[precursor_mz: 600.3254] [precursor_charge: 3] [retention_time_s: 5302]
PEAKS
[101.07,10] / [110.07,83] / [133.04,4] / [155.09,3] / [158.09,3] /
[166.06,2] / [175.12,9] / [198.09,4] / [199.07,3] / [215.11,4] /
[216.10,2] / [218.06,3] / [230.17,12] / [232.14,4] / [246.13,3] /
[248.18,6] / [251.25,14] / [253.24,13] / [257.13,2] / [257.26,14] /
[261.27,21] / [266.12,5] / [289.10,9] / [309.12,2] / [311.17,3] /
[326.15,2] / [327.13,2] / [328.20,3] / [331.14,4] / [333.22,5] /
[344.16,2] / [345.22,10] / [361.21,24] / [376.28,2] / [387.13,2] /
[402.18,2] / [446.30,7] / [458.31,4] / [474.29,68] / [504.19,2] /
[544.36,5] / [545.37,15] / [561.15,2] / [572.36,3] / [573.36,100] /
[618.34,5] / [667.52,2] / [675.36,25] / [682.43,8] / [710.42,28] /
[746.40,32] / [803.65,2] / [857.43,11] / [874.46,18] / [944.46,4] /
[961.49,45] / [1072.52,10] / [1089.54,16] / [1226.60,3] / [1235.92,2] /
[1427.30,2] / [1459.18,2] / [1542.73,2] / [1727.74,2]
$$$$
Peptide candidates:
- [TMT6plex]-MLVHQSQAGC[Carbamidomethyl]IIGR: 0.99
Molecular formula: C73[13C]4H132N23[15N]O21S2
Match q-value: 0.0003
Source protein: Heterogeneous nuclear ribonucleoprotein K (MGAL_10B008791, A0A8B6C7U1)
Protein positions: 164-177
Residues whose order the peaks leave open: none
Assigned peaks: y1 at 175.12 | y2 at 232.14 | y3 at 345.22 | y4 at 458.31 | y5 at 618.34 | y6 at 675.36 | y7 at 746.40 | y8 at 874.46 | y9 at 961.49 | y10 at 1089.54 | y11 at 1226.60 | b1 at 361.21 | b2 at 474.29 | b3 at 573.36 | b4 at 710.42 | y1-NH3 at 158.09 | y2-NH3 at 215.11 | y3-NH3 at 328.20 | y8-NH3 at 857.43 | y9-NH3 at 944.46 | y10-NH3 at 1072.52 | a1 at 333.22 | a2 at 446.30 | a3 at 545.37 | a4 at 682.43 | internal QS-H2O at 198.09 | internal QS at 216.10 | internal GC[Carbamidomethyl] at 218.06 | internal QAG at 257.13 | internal HQ at 266.12 | internal AGC[Carbamidomethyl] at 289.10 | internal QSQ-H2O at 326.15 | internal GC[Carbamidomethyl]I at 331.14 | internal QSQ at 344.16 | internal AGC[Carbamidomethyl]I at 402.18 | imm(Q) at 101.07 | imm(H) at 110.07 | imm(C(cam)) at 133.04 | intact tag at 230.17

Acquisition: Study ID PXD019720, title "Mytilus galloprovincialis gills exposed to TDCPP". The sample comes from Mytilus galloprovincialis. Mediterranean mussels were exposed for 7 and 28 days to seawater (control), an acetone solvent control, or 10 µg/L of the flame retardant TDCPP, and their gill proteomes were compared. Gill protein pools from the six treatments were labelled with TMT 6-plex, with one pool per treatment in each of three multiplexed experiments. Each experiment was split into eight high-pH reversed-phase fractions. Proteolysis was carried out with trypsin. Instrument used: LTQ Orbitrap Elite.